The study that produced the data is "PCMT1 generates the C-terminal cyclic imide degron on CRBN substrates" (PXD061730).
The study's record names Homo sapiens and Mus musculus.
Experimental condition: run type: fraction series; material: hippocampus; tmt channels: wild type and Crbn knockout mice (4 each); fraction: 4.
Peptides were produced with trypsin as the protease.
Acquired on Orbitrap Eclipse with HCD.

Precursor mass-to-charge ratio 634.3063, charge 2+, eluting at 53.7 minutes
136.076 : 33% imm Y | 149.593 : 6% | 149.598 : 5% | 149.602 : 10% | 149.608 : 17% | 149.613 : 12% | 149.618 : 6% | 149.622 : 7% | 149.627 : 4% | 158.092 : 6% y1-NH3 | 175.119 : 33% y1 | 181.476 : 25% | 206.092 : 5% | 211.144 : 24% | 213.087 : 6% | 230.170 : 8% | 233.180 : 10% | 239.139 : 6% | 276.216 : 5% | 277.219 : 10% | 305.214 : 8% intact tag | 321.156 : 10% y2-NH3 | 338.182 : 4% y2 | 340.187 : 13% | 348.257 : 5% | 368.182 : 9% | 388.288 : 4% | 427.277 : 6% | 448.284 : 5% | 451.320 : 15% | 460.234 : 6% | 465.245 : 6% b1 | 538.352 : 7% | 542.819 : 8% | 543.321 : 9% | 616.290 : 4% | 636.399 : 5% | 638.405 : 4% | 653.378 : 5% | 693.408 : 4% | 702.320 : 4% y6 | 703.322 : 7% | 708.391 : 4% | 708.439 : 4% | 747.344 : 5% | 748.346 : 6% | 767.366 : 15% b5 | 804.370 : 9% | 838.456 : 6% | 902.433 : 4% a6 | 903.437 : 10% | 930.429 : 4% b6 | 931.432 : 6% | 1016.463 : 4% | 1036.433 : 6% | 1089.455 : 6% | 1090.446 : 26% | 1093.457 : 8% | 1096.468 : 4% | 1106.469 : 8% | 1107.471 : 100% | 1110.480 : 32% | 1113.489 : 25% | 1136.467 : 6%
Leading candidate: [TMTpro]-C[Carbamidomethyl]TSGGYYR
Probability: 99%
PTMs: a TMTpro tag on the N-terminus and carbamidomethylation on C1
Molecular formula: C48[13C]7H83N13[15N]2O17S
Precursor error: -0.6 ppm
Bonds covered: 5 of 7
Observed mass: 1266.598 Da